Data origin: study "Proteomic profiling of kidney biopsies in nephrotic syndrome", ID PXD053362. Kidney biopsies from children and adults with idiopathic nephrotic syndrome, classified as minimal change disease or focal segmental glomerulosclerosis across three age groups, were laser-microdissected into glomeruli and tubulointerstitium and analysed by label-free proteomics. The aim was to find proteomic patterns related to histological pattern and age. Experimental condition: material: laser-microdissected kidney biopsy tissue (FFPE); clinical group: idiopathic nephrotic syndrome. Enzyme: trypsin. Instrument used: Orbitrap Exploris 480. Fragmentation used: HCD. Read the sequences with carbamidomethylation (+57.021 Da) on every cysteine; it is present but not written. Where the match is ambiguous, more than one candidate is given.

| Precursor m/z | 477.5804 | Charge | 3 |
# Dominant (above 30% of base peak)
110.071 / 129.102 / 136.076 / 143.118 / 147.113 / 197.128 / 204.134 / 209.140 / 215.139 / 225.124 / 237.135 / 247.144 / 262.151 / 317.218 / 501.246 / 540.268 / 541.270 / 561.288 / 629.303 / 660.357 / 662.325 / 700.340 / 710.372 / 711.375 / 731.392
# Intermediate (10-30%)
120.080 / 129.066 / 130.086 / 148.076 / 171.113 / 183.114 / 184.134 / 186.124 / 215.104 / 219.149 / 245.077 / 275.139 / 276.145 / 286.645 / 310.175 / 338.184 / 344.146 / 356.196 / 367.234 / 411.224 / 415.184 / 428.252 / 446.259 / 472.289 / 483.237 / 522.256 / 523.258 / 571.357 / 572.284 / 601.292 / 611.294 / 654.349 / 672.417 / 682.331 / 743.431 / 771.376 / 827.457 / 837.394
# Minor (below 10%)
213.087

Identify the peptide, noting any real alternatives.
- HVTYAGAAVDELGK [0.99]

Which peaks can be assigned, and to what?
110.071 -> H immonium, 129.066 -> AG internal, 129.102 -> y1-H2O, 130.086 -> y1-NH3, 136.076 -> Y immonium, 143.118 -> AV-CO internal, 147.113 -> y1, 171.113 -> AV internal, 186.124 -> y2-H2O, 204.134 -> y2, 209.140 -> a2, 215.104 -> VD internal, 237.135 -> b2, 245.077 -> DE internal, 286.645 -> b5^2, 317.218 -> y3, 338.184 -> b3, 344.146 -> VDE internal, 415.184 -> AVDE internal, 428.252 -> y4-H2O, 446.259 -> y4, 483.237 -> b4-H2O, 501.246 -> b4, 561.288 -> y5, 572.284 -> b5, 611.294 -> b6-H2O, 629.303 -> b6, 660.357 -> y6, 682.331 -> b7-H2O, 700.340 -> b7, 731.392 -> y7, 771.376 -> b8

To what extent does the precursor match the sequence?
Since the calculated m/z is 477.5807, the error works out to -0.5 ppm.

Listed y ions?
y1, y2, y3, y4, y5, y6 and y7.

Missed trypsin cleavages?
Missed cleavages: none.